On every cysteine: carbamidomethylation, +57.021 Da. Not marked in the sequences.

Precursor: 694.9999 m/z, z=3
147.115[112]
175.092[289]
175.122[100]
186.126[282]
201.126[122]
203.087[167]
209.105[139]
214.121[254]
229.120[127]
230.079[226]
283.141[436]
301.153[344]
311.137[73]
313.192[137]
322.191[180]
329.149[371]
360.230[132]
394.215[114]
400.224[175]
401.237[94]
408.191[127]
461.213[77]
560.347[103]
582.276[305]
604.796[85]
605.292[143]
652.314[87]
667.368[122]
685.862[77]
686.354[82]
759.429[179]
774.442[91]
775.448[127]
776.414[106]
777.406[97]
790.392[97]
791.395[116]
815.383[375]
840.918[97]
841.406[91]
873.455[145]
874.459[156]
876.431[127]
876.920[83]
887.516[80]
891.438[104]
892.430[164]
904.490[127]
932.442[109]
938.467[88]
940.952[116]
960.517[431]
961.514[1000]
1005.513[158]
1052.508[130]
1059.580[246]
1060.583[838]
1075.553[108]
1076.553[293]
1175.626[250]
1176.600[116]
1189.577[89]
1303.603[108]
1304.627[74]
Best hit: AMEATYINHNFSQQCLR - 90%
Monoisotopic mass: 2081.9411 Da
Precursor error: +17.6 ppm
Matched intensity: 15%
From protein: Eukaryotic translation initiation factor 3 subunit D (EIF3D, O15371)
Residues: 313-329
Precursor neutral mass: 2081.978 Da
Peptide ends: one end was not made by the enzyme
Stretches of unproven order: A1-M2, Y6-I7, S12-L16
Explained peaks:
  175.12 y1
  791.40 y6
  938.47 y7
  1052.51 y8
  1189.58 y9
  1303.60 y10
  652.31 y10^2
  790.39 y12^2
  840.92 y13^2
  876.43 y14^2
  940.95 y15^2
  203.09 b2
  932.44 y15-NH3^2
  175.09 a2

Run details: The sample material stems from Homo sapiens. Cleavage enzyme: trypsin. Recorded with HCD fragmentation (instrument: Q Exactive).